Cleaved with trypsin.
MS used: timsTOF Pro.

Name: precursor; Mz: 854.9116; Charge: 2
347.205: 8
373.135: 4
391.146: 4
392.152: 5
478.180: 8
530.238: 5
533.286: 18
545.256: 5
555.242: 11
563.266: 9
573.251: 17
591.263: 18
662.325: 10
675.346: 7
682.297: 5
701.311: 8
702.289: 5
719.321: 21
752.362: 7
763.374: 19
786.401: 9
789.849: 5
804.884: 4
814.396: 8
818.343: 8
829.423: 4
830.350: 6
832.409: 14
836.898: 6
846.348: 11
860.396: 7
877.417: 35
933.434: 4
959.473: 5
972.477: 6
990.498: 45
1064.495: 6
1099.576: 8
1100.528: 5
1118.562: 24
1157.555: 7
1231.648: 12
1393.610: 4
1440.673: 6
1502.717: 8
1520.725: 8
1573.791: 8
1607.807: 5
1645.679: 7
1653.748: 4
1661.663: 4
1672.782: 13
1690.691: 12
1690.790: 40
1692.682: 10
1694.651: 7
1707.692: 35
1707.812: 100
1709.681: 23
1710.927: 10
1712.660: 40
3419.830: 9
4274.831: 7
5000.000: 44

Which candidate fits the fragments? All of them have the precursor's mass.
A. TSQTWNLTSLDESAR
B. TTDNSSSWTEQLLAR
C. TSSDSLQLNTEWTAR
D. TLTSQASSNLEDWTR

C, peptide TSSDSLQLNTEWTAR.

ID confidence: confident, 99%
Assigned peaks: {"347.205": "y_3", "373.135": "b_4-H2O", "391.146": "b_4", "478.180": "b_5", "533.286": "y_4", "563.266": "a_6", "573.251": "b_6-H2O", "591.263": "b_6", "662.325": "y_5", "701.311": "b_7-H2O", "702.289": "b_7-NH3", "719.321": "b_7", "752.362": "y_13-NH3²⁺", "763.374": "y_6", "814.396": "b_8-H2O", "832.409": "b_8", "860.396": "y_7-NH3", "877.417": "y_7", "972.477": "y_8-H2O", "990.498": "y_8", "1118.562": "y_9", "1231.648": "y_10", "1502.717": "y_13-H2O", "1520.725": "y_13"}